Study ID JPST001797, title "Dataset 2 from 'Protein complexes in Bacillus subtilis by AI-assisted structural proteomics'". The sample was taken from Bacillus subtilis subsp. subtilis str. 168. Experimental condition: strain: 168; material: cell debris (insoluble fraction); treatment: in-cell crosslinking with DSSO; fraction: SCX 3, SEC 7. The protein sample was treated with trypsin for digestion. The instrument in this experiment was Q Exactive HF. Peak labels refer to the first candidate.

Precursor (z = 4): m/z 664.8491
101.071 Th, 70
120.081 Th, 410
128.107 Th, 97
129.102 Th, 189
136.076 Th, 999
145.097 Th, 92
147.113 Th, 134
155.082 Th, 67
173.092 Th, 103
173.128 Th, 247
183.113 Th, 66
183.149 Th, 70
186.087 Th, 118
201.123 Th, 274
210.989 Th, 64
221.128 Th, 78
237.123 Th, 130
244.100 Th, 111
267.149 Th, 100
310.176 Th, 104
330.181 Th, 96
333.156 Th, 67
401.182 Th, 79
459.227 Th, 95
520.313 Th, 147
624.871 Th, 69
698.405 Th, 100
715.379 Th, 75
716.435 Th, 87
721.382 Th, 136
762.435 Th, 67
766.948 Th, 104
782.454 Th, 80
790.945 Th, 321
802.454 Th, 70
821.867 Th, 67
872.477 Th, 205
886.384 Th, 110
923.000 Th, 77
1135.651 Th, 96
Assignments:
147.113: y1
310.176: y2
520.313: y4
716.435: y6
1135.651: y10
624.871: y11^2
698.405: y12^2
762.435: y13^2
790.945: y14^2
872.477: y15^2
923.000: y16^2
721.382: y19^3
201.123: b2
129.102: y1-H2O
183.113: b2-H2O
330.181: b3-H2O
173.128: a2
155.082: internal PG
186.087: internal GQ
333.156: internal GQF
101.071: immonium Q
120.081: immonium F
136.076: immonium Y
Possible sequences:
#1 VTFFPGYTYGQFIGAYKPVPIYK	near certain, 99%
Modifications: none; Elemental formula: C134H186N26O31; Monoisotopic mass: 2655.3777 Da; Share of listed intensity explained: 73%; Bond coverage: 13 of 22; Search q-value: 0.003; Protein: Type II restriction enzyme BsuMI component YdiS (ydiS, O34885); Residues: 66-88; Neutral mass: 2655.367 Da; Residues the ladder does not order: V1-T2, P5-Y7, G14-K17, P18-V19, P20-I21